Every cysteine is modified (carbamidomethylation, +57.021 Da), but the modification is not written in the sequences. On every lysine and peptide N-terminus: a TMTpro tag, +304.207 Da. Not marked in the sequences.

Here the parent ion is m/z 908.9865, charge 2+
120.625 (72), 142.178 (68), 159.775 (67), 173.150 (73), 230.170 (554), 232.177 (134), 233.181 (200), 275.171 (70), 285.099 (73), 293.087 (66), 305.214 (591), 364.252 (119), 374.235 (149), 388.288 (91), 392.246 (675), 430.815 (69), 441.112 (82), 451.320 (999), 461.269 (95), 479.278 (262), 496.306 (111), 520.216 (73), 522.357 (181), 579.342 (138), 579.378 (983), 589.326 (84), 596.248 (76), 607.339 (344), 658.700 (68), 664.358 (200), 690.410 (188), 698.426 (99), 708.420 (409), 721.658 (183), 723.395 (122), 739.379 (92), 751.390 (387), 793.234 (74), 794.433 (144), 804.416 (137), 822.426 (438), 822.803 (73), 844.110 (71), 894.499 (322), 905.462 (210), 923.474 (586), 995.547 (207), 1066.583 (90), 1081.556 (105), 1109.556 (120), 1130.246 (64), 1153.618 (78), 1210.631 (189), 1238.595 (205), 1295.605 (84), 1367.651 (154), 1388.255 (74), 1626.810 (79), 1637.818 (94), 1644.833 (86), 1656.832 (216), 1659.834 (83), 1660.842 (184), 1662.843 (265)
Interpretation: SSQGSATWEGAK [firm]
Theoretical neutral mass: 1815.9612 Da
Matched intensity: 68%
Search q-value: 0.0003
Source protein: RING-type E3 ubiquitin transferase (Dzip3, D4A1V8)
Fragment ions:
120.625 72 ?
142.178 68 ?
159.775 67 ?
173.150 73 ?
230.170 554 ?
232.177 134 ?
233.181 200 ?
275.171 70 ?
285.099 73 ?
293.087 66 ?
305.214 591 tag ion
364.252 119 a1
374.235 149 ?
388.288 91 ?
392.246 675 b1
430.815 69 ?
441.112 82 ?
451.320 999 y1
461.269 95 b2-H2O
479.278 262 b2
496.306 111 ?
520.216 73 ?
522.357 181 y2
579.342 138 a3
579.378 983 y3
589.326 84 b3-H2O
596.248 76 ?
607.339 344 b3
658.700 68 ?
664.358 200 b4
690.410 188 y4-H2O
698.426 99 ?
708.420 409 y4
721.658 183 ?
723.395 122 a5
739.379 92 ?
751.390 387 b5
793.234 74 ?
794.433 144 a6
804.416 137 b6-H2O
822.426 438 b6
822.803 73 ?
844.110 71 ?
894.499 322 y5
905.462 210 b7-H2O
923.474 586 b7
995.547 207 y6
1066.583 90 y7
1081.556 105 a8
1109.556 120 b8
1130.246 64 ?
1153.618 78 y8
1210.631 189 y9
1238.595 205 b9
1295.605 84 ?
1367.651 154 ?
1388.255 74 ?
1626.810 79 ?
1637.818 94 ?
1644.833 86 ?
1656.832 216 ?
1659.834 83 ?
1660.842 184 ?
1662.843 265 ?

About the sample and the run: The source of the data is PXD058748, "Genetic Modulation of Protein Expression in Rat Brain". Organism(s): Rattus norvegicus. The sample: material: whole brain. The digestion used trypsin. Instrument: Orbitrap Fusion; fragmentation: HCD.